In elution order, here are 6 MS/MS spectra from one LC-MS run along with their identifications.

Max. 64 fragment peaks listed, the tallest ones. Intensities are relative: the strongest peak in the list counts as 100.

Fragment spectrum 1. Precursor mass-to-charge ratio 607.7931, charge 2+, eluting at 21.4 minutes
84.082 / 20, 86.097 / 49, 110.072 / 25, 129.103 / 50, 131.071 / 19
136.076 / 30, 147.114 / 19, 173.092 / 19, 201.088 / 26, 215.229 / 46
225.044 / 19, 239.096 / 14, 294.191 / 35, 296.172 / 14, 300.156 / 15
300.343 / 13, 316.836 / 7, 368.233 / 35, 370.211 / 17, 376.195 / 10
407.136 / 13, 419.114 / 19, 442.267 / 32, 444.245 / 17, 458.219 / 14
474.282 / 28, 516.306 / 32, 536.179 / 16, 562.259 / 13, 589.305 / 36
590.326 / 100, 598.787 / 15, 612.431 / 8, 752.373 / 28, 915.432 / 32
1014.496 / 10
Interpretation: EAVYYDKGNR (0.99)
Source protein: type I protein arginine methyltransferase (PF3D7_1426200, Q8ILK1)
Position in protein: 17-26
Precursor neutral mass: 1213.572 Da
What each peak is: immonium K-NH3 at 84.08, immonium Y at 136.08, a2 at 173.09, b2 at 201.09, b3 at 300.16, y7++ at 458.22, y4 at 474.28, y5 at 589.31, prec-H2O++ at 598.79, y6 at 752.37, y7 at 915.43, y8 at 1014.50

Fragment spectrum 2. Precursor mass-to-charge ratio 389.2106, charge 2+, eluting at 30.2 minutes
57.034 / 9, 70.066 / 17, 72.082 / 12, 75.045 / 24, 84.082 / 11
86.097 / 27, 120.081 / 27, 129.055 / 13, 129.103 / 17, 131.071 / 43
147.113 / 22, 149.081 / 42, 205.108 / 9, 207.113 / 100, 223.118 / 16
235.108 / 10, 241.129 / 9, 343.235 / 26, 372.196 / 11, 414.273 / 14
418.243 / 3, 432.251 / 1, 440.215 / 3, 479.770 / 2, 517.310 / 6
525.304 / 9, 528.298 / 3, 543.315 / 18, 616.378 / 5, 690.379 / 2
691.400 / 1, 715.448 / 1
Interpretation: SFEAPVK (0.99)
Source protein: Signal peptide peptidase (PF3D7_1457000, Q8IKQ9)
Position in protein: 244-250
Precursor neutral mass: 776.407 Da
What each peak is: immonium P at 70.07, immonium V at 72.08, immonium K-NH3 at 84.08, immonium F at 120.08, y1-H2O at 129.10, y1 at 147.11, a2 at 207.11, b2 at 235.11, y3 at 343.24, y4 at 414.27, y5-H2O at 525.30, y5 at 543.32, y6 at 690.38

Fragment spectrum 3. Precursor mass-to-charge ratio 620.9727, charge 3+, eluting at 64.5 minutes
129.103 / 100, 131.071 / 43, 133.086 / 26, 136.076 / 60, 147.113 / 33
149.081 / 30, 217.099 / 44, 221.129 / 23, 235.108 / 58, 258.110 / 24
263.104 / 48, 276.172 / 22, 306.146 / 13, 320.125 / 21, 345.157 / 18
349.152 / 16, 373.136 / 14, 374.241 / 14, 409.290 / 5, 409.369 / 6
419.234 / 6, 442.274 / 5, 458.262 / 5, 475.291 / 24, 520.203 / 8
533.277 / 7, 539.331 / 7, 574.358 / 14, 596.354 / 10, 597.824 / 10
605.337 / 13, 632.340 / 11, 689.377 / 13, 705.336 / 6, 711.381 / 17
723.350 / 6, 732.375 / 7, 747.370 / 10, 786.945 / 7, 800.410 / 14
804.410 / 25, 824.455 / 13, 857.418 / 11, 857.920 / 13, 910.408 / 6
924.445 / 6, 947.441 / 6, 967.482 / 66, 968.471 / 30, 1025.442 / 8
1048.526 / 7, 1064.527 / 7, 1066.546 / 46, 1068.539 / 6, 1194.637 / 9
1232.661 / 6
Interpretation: FDGAEFKVYDDVTNIK (0.99)
Source protein: Serine/arginine-rich splicing factor 4 (PF3D7_1022400, Q8IJI0)
Position in protein: 163-178
Precursor neutral mass: 1859.896 Da
What each peak is: y1-H2O at 129.10, immonium Y at 136.08, y1 at 147.11, a2 at 235.11, int(GAE) at 258.11, b2 at 263.10, int(FK) at 276.17, b3 at 320.13, int(DGAE) at 373.14, y3 at 374.24, y4-NH3 at 458.26, y4 at 475.29, b5 at 520.20, y5 at 574.36, y10++ at 597.82, y6 at 689.38, y7 at 804.41, y15++ at 857.42, y15++ isotope at 857.92, y8 at 967.48, y9-H2O at 1048.53, y9 at 1066.55, y10 at 1194.64

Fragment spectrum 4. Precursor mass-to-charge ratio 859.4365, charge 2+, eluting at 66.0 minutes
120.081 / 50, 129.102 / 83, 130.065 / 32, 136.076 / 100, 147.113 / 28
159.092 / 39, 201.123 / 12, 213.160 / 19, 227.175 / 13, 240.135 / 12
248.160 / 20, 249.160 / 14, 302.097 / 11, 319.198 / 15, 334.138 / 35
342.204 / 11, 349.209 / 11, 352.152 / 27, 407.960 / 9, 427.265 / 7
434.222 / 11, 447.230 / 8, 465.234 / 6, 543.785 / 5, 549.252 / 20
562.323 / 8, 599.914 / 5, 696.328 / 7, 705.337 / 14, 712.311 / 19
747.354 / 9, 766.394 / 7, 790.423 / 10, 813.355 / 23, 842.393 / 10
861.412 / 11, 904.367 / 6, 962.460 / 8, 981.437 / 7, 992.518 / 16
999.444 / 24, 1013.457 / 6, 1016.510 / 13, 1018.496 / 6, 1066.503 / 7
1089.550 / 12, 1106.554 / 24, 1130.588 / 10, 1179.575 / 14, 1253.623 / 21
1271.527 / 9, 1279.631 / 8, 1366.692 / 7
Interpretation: TSYLFNTTDINVTTK (0.99)
Source protein: Polyubiquitin binding protein, putative (PF3D7_1363400, A0A5K1K8W0)
Position in protein: 677-691
Precursor neutral mass: 1716.858 Da
What each peak is: immonium F at 120.08, y1-H2O at 129.10, immonium Y at 136.08, y1 at 147.11, int(VT) at 201.12, y2 at 248.16, b3-H2O at 334.14, y3 at 349.21, b3 at 352.15, b4-H2O at 447.23, b4 at 465.23, y5 at 562.32, y7 at 790.42, y9 at 992.52, y10-NH3 at 1089.55, y10 at 1106.55, y11 at 1253.62

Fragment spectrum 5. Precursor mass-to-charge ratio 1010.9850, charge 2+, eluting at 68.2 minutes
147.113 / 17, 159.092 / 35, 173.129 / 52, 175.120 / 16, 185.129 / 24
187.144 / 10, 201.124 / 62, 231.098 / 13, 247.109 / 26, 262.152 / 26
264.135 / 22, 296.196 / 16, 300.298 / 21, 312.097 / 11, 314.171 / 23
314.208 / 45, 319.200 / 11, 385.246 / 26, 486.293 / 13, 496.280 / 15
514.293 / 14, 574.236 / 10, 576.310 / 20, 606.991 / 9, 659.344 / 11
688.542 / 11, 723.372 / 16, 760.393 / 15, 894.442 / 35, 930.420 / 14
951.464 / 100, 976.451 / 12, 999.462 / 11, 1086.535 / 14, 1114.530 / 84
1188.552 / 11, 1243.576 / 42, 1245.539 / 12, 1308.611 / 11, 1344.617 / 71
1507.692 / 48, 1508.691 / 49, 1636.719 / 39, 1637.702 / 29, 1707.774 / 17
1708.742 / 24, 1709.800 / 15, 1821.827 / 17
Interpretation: TVLAEYTEYGGNFSNISR (0.99)
Precursor neutral mass: 2019.955 Da
What each peak is: a2 at 173.13, y1 at 175.12, int(LA) at 185.13, b2 at 201.12, int(TE) at 231.10, y2 at 262.15, b3-H2O at 296.20, int(LAE) at 314.17, b3 at 314.21, b4 at 385.25, a5 at 486.29, b5-H2O at 496.28, b5 at 514.29, y5 at 576.31, b6-H2O at 659.34, y6 at 723.37, b7-H2O at 760.39, y8 at 894.44, y9 at 951.46, y10 at 1114.53, y11 at 1243.58, y12 at 1344.62, y13 at 1507.69, y13 isotope at 1508.69, y14 at 1636.72, y15 at 1707.77

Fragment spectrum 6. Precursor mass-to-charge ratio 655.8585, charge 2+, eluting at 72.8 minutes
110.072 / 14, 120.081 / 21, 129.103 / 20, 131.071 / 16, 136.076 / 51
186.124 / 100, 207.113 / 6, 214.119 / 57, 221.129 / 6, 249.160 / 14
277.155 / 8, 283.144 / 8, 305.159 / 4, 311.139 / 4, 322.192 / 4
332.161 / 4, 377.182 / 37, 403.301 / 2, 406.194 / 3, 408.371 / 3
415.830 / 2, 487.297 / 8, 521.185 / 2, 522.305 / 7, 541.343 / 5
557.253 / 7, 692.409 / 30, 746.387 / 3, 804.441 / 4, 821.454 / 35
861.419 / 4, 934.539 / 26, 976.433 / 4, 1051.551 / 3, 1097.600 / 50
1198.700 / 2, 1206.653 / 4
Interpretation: NVYIEGITVFR (0.99)
Source protein: Insulinase, putative (PF3D7_1118300, Q8III5)
Position in protein: 670-680
Precursor neutral mass: 1309.702 Da
What each peak is: immonium F at 120.08, immonium Y at 136.08, a2 at 186.12, b2 at 214.12, int(YI-CO) at 249.16, int(YI) at 277.16, y2-NH3 at 305.16, b3 at 377.18, y4 at 522.31, y6 at 692.41, y7 at 821.45, y8 at 934.54, y9 at 1097.60

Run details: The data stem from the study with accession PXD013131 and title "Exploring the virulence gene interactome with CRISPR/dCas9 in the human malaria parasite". Material from Plasmodium falciparum 3D7 was analysed. The sample: strain: 3D7. Digested with trypsin. Spectra were recorded on Q Exactive HF-X using HCD fragmentation.